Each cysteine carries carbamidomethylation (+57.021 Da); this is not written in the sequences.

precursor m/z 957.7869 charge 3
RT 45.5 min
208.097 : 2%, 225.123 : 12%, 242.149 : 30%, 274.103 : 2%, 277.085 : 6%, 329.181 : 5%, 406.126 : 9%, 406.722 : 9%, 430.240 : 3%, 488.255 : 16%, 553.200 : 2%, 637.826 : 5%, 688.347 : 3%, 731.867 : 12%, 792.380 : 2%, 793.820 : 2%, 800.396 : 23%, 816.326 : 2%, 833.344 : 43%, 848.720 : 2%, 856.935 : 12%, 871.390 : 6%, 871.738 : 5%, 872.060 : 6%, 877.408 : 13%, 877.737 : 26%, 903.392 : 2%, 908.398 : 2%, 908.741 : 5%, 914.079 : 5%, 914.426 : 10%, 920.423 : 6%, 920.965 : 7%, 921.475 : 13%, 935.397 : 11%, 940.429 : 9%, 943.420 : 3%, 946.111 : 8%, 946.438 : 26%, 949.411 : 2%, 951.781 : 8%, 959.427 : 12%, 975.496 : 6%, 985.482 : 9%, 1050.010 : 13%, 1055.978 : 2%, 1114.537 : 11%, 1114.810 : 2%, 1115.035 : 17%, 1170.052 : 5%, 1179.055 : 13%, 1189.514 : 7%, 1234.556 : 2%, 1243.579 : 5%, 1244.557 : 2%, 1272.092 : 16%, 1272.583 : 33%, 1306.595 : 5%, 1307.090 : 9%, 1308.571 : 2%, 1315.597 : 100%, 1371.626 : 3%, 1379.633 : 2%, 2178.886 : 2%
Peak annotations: 1315.60 y23^2+; 1272.58 y22^2+ isotope; 242.15 b2; 877.74 y23^3+ isotope; 800.40 y14^2+; 1115.04 y19^2+ isotope; 488.26 y8^2+; 1272.09 y22^2+; 1179.06 y20^2+; 877.41 y23^3+; 1050.01 y18^2+; 856.94 y15^2+; 225.12 b2-NH3; 731.87 y13^2+; 1114.54 y19^2+; 1307.09 y23-NH3^2+; 940.43 b17-NH3^2+; 406.72 y7^2+; 985.48 y17^2+; 951.78 precursor-H2O^3+; 920.97 y16^2+; 975.50 y8; 329.18 b3; 1306.60 y23-H2O^2+; 1243.58 y21^2+; 637.83 y11^2+; 1170.05 y20-H2O^2+; 688.35 y12^2+; 430.24 y4; 274.10 int SGE; 1379.63 y24^2+; 1234.56 y21-H2O^2+
Possible sequences:
#1 LQSGEEEEEQIHSTGLEYPERPASR, probability 99%
Calculated mass: 2870.3319 Da
Matched intensity: 67%
Bond coverage: 17 of 24
Species: Homo sapiens
Neutral mass: 2870.339 Da
Order not fixed by the main ion series: G15-E17, P19-R21, P22-R25

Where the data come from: Taxon: Homo sapiens. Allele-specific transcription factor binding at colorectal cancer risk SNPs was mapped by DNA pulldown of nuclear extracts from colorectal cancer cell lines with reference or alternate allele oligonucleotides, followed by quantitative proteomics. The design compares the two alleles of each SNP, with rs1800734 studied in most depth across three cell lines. Experimental condition: strain: LoVo. Protease used: trypsin. Fragmentation mode: HCD.